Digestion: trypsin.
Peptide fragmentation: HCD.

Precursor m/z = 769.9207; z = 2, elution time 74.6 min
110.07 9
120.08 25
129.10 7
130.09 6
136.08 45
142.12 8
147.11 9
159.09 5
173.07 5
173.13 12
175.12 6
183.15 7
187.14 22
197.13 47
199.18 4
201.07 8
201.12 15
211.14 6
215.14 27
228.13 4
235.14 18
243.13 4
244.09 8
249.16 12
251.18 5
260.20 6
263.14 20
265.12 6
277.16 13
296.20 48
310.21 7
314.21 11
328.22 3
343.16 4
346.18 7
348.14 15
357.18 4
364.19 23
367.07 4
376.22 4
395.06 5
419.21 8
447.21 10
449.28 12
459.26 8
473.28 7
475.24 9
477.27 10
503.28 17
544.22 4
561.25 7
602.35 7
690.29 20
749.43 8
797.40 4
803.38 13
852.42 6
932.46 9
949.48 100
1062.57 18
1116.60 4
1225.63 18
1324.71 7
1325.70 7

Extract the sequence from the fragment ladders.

Precursor record: m/z 769.9207 | charge 2+ | neutral mass 1537.827 Da.

Here is the y series, read from the C-terminus and starting from water plus a proton (19.018):
y1 147.11: +128.09 = K
y2 260.20: +113.09 = L/I
y4 503.28: +243.08 = tentatively D + Q, or E + N, order unknown
y5 602.35: +99.07 = V
y6 749.43: +147.08 = F
y7 852.42: +102.99 = C
y8 949.48: +97.06 = P
y9 1062.57: +113.09 = L/I
y10 1225.63: +163.06 = Y
y11 1324.71: +99.08 = V
Delta (MH+ - last y): 214.12 = tentatively L/I + T, order unknown

Take a proton (1.007) as the start and read the b series from the N-terminus:
b2 215.14: +214.13 = tentatively L/I + T, order unknown
b3 314.21: +99.07 = V
b4 477.27: +163.06 = Y

Together the steps give <gap 214.13>VYLPCFV<gap 243.08>LK, with each open stretch written as its mass. Mass does not tell L from I, so L stands for either.

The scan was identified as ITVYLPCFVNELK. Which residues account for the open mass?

214.13: IT, 214.132 by calculation
243.08: NE, 243.086 by calculation
Whole peptide: calculated 1537.821 Da, measured 1537.827.

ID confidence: secure, 99%
Identified fragments: immonium F = 120.08, y1-18 = 129.10, y1-17 = 130.09, immonium Y = 136.08, y1 = 147.11, int PC-28 = 173.07, int TV-28 = 173.13, int LP-28 = 183.15, a2 = 187.14, b2-18 = 197.13, int PC = 201.07, int TV = 201.12, int LP = 211.14, b2 = 215.14, int VY-28 = 235.14, int EL = 243.13, int NE = 244.09, int YL-28 = 249.16, y2 = 260.20, int VY = 263.14, int YL = 277.16, b3-18 = 296.20, b3 = 314.21, int VNE = 343.16, int TVY-18 = 346.18, int PCF = 348.14, int NEL = 357.18, int TVY = 364.19, int VYL = 376.22, int PCFV = 447.21, a4 = 449.28, b4-18 = 459.26, int VYLP = 473.28, y8^2 = 475.24, b4 = 477.27, y4 = 503.28, int PCFVN = 561.25, y5 = 602.35, int PCFVNE = 690.29, y6 = 749.43, y7 = 852.42, y8-17 = 932.46, y8 = 949.48, y9 = 1062.57, y10 = 1225.63, y11 = 1324.71, y11 isotope = 1325.70